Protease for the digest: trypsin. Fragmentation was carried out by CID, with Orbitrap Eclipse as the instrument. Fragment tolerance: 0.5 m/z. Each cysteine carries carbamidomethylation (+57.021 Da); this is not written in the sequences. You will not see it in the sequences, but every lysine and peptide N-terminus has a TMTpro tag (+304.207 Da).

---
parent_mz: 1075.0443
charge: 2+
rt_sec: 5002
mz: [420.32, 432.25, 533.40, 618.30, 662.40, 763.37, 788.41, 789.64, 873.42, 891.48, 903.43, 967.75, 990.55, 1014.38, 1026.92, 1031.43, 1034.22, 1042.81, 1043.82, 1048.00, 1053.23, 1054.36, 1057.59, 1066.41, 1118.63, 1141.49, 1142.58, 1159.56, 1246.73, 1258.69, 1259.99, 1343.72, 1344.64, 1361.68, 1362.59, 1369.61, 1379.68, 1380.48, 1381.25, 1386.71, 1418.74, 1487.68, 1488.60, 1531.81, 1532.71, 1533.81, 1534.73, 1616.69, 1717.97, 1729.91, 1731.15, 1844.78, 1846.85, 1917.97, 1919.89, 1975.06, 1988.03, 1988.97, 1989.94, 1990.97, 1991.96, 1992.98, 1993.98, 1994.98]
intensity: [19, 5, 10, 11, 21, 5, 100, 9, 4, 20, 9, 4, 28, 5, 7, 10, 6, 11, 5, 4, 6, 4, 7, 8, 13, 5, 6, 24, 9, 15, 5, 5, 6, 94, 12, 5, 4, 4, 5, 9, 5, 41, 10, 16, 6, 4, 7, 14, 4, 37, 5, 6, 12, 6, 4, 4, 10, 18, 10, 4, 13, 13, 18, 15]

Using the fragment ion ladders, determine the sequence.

The precursor has m/z 1075.0443 and charge 2+, which gives a neutral mass of 2148.074 Da.

y ions read from the C-terminal end; the starting point is water plus a proton (19.018):
y 432.25: +413.23 = an unresolved gap
y 618.30: +186.05 = W
y 788.41: +170.11 = perhaps A + V, or G + L/I (order unknown)
y 903.43: +115.02 = D
y 1031.43: +128.00 = Q
y 1159.56: +128.13 = Q
y 1258.69: +99.13 = V
y 1386.71: +128.02 = Q
y 1487.68: +100.97 = T
y 1616.69: +129.01 = E
y 1729.91: +113.22 = L/I
Between the last y ion and the whole peptide (MH+): 419.17 = D with the terminal +304.21

In the b series, reading runs from the N-terminus and begins at a proton (1.007):
b1 420.32: +419.31 = D with the terminal +304.21
b2 533.40: +113.08 = L/I
b3 662.40: +129.00 = E
b4 763.37: +100.97 = T
b5 891.48: +128.11 = Q
b6 990.55: +99.07 = V
b7 1118.63: +128.08 = Q
b8 1246.73: +128.10 = Q
b9 1361.68: +114.95 = D
b10 1418.74: +57.06 = G
b11 1531.81: +113.07 = L/I
b12 1717.97: +186.16 = W
b13 1846.85: +128.88 = E
b14 1917.97: +71.12 = A
b15 1975.06: +57.09 = G
Spacing between the final b ion and MH+ minus water: 156.01 = R

The matching sequence is DIETQVQQDGLWEAGR, which has a calculated mass of 2148.077 Da. Caveat: nothing in these steps tells L from I.

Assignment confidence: 99%
Interpreted peaks:
| m/z | ion |
|---|---|
| 432.25 | y4 |
| 618.30 | y5 +W |
| 788.41 | y7 +GL |
| 903.43 | y8 +D |
| 1031.43 | y9 +Q |
| 1159.56 | y10 +Q |
| 1258.69 | y11 +V |
| 1386.71 | y12 +Q |
| 1487.68 | y13 +T |
| 1616.69 | y14 +E |
| 1729.91 | y15 +I |
| 420.32 | b1 +D |
| 533.40 | b2 +I |
| 662.40 | b3 +E |
| 763.37 | b4 +T |
| 891.48 | b5 +Q |
| 990.55 | b6 +V |
| 1118.63 | b7 +Q |
| 1246.73 | b8 +Q |
| 1361.68 | b9 +D |
| 1418.74 | b10 +G |
| 1531.81 | b11 +L |
| 1717.97 | b12 +W |
| 1846.85 | b13 +E |
| 1917.97 | b14 +A |
| 1975.06 | b15 +G |
| 1014.38 | y9-NH3 |
| 1141.49 | y10-H2O |
| 1142.58 | y10-NH3 |
| 1369.61 | y12-NH3 |
| 873.42 | b5-H2O |
| 1343.72 | b9-H2O |
| 1344.64 | b9-NH3 |
| 1362.59 | b9 M+1 |
| 1488.60 | y13 M+1 |
| 1532.71 | b11 M+1 |